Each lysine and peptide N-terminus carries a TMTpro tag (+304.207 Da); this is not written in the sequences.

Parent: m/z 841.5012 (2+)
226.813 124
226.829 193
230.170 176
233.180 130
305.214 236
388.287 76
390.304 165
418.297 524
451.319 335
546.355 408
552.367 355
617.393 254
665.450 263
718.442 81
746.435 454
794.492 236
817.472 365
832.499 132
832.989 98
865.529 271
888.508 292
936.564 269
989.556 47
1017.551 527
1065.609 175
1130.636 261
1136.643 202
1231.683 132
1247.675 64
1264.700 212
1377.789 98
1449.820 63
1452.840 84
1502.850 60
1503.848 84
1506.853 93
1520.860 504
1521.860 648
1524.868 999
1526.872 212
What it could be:
  LQAEAAELTK, probability 0.99
Mods: only the fixed ones | Formula: C62[13C]14H130N14[15N]4O23 | Calculated monoisotopic mass: 1680.9907 Da | Error: -1.7 ppm | Intensity explained: 64% | Bond coverage: 9 of 9 | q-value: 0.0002 | Protein's organism: Bdellovibrio bacteriovorus
Peak assignments:
- y(1), 451.319
- y(2), 552.367
- y(3), 665.450
- y(4), 794.492
- y(5), 865.529
- y(6), 936.564
- y(7), 1065.609
- y(8), 1136.643
- y(9), 1264.700
- b(1), 418.297
- b(2), 546.355
- b(3), 617.393
- b(4), 746.435
- b(5), 817.472
- b(6), 888.508
- b(7), 1017.551
- b(8), 1130.636
- b(9), 1231.683
- y(9)-NH3, 1247.675
- a(1), 390.304
- a(4), 718.442
- a(7), 989.556
- precursor-H2O²⁺, 832.499
- precursor-NH3²⁺, 832.989
- cleaved tag, 305.214

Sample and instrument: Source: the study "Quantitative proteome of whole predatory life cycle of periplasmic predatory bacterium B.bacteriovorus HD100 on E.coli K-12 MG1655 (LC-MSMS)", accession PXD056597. The sample derives from Bdellovibrio bacteriovorus HD100. Sample details: strain: HD100 and K-12 MG1655; material: cell pellet; genotype: wild type; medium: Ca/HEPES buffer. Cleavage enzyme: trypsin. Acquisition was done on Orbitrap Fusion Lumos.